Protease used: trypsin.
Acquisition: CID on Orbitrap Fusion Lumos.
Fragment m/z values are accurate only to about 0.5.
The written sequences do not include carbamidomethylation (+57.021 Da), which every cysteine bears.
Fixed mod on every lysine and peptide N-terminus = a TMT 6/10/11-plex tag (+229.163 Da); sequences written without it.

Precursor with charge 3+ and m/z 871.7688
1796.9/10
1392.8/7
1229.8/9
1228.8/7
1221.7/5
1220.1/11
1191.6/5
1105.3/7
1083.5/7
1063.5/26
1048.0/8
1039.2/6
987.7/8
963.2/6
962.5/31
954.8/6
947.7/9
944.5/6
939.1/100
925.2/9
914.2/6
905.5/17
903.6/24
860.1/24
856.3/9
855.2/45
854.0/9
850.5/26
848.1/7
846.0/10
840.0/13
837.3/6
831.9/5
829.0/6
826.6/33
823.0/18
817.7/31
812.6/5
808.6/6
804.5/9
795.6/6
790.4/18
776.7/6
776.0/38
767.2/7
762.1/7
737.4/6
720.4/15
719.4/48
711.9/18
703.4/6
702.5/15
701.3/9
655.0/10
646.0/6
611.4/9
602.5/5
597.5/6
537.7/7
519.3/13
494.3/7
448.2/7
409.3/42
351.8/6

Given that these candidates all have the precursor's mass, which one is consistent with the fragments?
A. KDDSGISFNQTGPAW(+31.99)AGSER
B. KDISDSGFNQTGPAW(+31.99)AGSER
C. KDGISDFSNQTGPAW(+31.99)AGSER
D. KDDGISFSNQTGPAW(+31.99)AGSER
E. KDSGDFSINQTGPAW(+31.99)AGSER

D, i.e. KDDGISFSNQTGPAW(+31.99)AGSER.

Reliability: 0.90
Fragment matches:
351.8	b2^2
409.3	b3^2
448.2	y4
494.3	b5^2
519.3	y5
611.4	b7^2
655.0	b8^2
702.5	b2
703.4	b2 13C
711.9	b9^2
719.4	y6-H2O
737.4	y6
767.2	b10-H2O^2
776.0	b10^2
790.4	y7-H2O
817.7	b11-H2O^2 or b3
826.6	b11^2
846.0	b12-H2O^2
855.2	b12^2
903.6	b13^2
905.5	y8
939.1	b14^2
944.5	y9-H2O
947.7	y18-H2O^2
962.5	y9
987.7	b5
1039.2	b15-H2O^2
1048.0	b15^2
1063.5	y10
1083.5	b16^2
1191.6	y11
1220.1	b19^2
1221.7	b7
1392.8	y13
1796.9	y17